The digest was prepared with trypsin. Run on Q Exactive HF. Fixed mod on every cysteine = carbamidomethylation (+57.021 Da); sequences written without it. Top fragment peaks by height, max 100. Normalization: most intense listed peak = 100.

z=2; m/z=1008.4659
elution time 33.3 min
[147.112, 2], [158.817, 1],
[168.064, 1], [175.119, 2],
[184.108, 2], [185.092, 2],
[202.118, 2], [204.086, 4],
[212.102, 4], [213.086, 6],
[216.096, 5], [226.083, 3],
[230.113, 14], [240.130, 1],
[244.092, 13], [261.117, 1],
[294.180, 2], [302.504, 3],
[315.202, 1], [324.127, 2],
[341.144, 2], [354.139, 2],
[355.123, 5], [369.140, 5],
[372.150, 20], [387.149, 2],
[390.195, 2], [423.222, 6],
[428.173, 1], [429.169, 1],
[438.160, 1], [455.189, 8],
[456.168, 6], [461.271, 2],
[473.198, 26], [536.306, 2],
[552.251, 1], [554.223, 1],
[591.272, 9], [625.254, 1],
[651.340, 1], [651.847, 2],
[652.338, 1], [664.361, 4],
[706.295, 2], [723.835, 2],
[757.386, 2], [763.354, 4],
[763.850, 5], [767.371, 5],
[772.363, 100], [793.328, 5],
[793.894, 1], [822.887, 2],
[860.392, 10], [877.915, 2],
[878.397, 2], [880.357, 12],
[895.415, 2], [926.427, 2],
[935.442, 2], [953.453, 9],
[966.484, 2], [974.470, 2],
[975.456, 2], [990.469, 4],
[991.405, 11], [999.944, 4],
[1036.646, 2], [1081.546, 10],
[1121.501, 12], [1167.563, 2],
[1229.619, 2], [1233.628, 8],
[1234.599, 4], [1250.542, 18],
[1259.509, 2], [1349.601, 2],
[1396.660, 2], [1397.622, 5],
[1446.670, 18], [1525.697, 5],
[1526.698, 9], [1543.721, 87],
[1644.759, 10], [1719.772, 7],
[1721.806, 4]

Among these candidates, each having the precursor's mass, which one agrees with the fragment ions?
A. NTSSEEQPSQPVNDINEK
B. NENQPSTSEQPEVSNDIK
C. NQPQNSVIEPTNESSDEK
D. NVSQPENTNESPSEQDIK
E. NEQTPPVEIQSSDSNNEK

E = NEQTPPVEIQSSDSNNEK. Matched b and y ion counts: 3 for A, 2 for B, 1 for C, 1 for D and 19 for E.

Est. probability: 99%
Explained peaks: 147.112 [y1] | 202.118 [internal QT-28] | 212.102 [internal QT-18] | 216.096 [a2] | 226.083 [b2-18] | 230.113 [internal QT] | 244.092 [b2] | 294.180 [internal PPV] | 354.139 [b3-18] | 355.123 [b3-17] | 372.150 [b3] | 390.195 [y3] | 423.222 [internal PPVE] | 455.189 [b4-18] | 456.168 [b4-17] | 473.198 [b4] | 536.306 [internal PPVEI] | 591.272 [y5] | 664.361 [internal PPVEIQ] | 706.295 [y6] | 723.835 [y13(2+)] | 763.354 [y14-18(2+)] | 763.850 [y14-17(2+)] | 772.363 [y14(2+)] | 793.328 [y7] | 822.887 [y15(2+)] | 877.915 [y16-18(2+)] | 878.397 [b8-17] | 880.357 [y8] | 895.415 [b8] | 991.405 [y9-17] | 999.944 [parent-17(2+)] | 1121.501 [y10] | 1250.542 [y11] | 1349.601 [y12] | 1446.670 [y13] | 1525.697 [y14-18] | 1526.698 [y14-17] | 1543.721 [y14] | 1644.759 [y15]